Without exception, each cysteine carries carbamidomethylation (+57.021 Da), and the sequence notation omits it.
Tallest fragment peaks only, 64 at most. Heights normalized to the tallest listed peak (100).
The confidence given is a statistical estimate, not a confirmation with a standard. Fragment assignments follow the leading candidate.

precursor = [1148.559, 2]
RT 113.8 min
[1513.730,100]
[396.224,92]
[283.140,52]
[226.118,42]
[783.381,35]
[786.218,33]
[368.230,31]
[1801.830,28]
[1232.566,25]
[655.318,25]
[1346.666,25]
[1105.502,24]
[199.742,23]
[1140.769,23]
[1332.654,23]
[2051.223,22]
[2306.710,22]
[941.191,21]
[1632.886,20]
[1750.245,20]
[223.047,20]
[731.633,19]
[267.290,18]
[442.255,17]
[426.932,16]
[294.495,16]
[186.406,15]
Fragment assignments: 1513.730 = y(13); 396.224 = b(4); 283.140 = b(3); 226.118 = b(2); 783.381 = b(7); 368.230 = a(4); 1801.830 = y(15); 1232.566 = y(10); 655.318 = b(6)
Peptide call: PQGIVCQPALSAQQYMDYVK
Reliability: 0.90
PTMs: only the fixed ones
Molecular formula: C101H158N26O31S2
Matched intensity: 53%
Backbone bonds with an ion: 7 of 19
Protein: Endoplasmic reticulum lectin (os9, A0A671TF49)
Position in protein: 271-290
Species: Sparus aurata
Neutral mass: 2295.103 Da
Order taken from the database: P1-Q2, P8-L10, S11-K20

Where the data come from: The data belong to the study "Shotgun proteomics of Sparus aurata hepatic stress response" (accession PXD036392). Species: Sparus aurata. The digesting enzyme was trypsin. Instrument: Q Exactive.